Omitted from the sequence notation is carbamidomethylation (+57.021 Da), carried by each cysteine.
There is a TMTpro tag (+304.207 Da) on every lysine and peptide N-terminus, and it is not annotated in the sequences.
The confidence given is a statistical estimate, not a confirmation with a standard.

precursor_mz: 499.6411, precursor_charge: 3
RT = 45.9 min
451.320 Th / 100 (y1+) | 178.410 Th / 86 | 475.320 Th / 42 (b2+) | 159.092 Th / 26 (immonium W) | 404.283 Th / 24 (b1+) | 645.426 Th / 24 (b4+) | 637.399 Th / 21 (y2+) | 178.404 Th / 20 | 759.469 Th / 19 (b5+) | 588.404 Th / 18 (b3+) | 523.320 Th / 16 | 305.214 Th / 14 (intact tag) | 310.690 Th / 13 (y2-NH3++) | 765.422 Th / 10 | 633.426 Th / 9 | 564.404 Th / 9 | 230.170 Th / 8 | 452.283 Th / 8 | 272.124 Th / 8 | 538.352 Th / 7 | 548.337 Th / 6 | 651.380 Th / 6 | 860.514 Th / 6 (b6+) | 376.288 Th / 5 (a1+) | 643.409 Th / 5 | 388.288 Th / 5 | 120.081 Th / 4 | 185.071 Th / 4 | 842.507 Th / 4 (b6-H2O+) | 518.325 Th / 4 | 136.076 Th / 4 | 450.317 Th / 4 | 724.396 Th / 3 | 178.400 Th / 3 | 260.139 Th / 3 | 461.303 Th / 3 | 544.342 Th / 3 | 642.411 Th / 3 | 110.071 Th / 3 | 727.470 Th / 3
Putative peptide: VALGNTWK
Certainty: 99%
Elemental formula: C57[13C]14H115N13[15N]4O17; Calculated mass: 1495.9008 Da; Precursor error: +0.5 ppm; Bonds covered: 7 of 7; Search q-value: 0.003; Source protein: Structural maintenance of chromosomes protein 2 (SMC2, O95347); Residues: 1072-1079; Neutral mass: 1495.901 Da; Order not shown by the fragments: none

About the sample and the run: Organism(s): Homo sapiens. Experimental condition: strain: HCT116; material: cell lysate; extract: soluble fraction after 48-58 °C heat gradient; multiplexed treatments: water control, O-acetyl-ADP-ribose, ADP-ribose, nicotinamide, NAD, AMP (1 mM each). Digestion protease: trypsin. Instrument used: Orbitrap Fusion Lumos. Fragmentation used: HCD.